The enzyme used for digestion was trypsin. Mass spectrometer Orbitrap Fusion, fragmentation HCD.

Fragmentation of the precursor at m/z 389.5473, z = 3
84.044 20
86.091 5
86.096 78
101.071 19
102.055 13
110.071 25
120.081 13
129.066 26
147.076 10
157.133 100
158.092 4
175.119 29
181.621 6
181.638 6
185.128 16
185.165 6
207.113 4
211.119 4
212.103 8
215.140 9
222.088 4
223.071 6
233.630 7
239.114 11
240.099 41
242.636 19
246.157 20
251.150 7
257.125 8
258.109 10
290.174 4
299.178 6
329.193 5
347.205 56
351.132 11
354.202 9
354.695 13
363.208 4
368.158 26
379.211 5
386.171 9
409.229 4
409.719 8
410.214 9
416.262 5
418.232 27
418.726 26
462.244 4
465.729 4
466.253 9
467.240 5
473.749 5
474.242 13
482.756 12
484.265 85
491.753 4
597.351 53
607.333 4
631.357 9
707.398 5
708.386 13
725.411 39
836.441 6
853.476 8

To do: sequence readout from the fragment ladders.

At charge 3+, a precursor m/z of 389.5473 gives a neutral mass of 1165.620 Da.

y ions: C-terminus first, starting mass water plus a proton (19.018):
y1 175.119: +156.101 = R
y2 246.157: +71.038 = A
y3 347.205: +101.048 = T
y4 484.265: +137.060 = H
y5 597.351: +113.086 = L/I
y6 725.411: +128.060 = Q
y7 853.476: +128.065 = Q
Last y ion to MH+: 313.15 = a stretch that the mass alone does not identify

These singly charged ions give only part of the sequence: <gap 313.15>QQLHTAR. Read L as L or I.

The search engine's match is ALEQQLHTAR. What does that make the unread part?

313.15: ALE, 313.164 by calculation
Peptide mass: 1165.620 Da (calculated).

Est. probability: 99%
Annotated peaks: 175.119 is y1; 246.157 is y2; 347.205 is y3; 484.265 is y4; 242.636 is y4²⁺; 597.351 is y5; 299.178 is y5²⁺; 725.411 is y6; 363.208 is y6²⁺; 853.476 is y7; 491.753 is y8²⁺; 185.128 is b2; 158.092 is y1-NH3; 329.193 is y3-H2O; 466.253 is y4-H2O; 467.240 is y4-NH3; 233.630 is y4-H2O²⁺; 290.174 is y5-H2O²⁺; 707.398 is y6-H2O; 708.386 is y6-NH3; 354.202 is y6-H2O²⁺; 354.695 is y6-NH3²⁺; 836.441 is y7-NH3; 418.232 is y7-H2O²⁺; 418.726 is y7-NH3²⁺; 482.756 is y8-H2O²⁺; 157.133 is a2; 211.119 is internal-HT-CO; 239.114 is internal-HT; 240.099 is internal-EQ-H2O; 251.150 is internal-LH; 257.125 is internal-QQ; 258.109 is internal-EQ; 368.158 is internal-EQQ-H2O; 379.211 is internal-QLH; 386.171 is internal-EQQ; 84.044 is immonium E-H2O; 86.096 is immonium L/I; 101.071 is immonium Q; 102.055 is immonium E; 110.071 is immonium H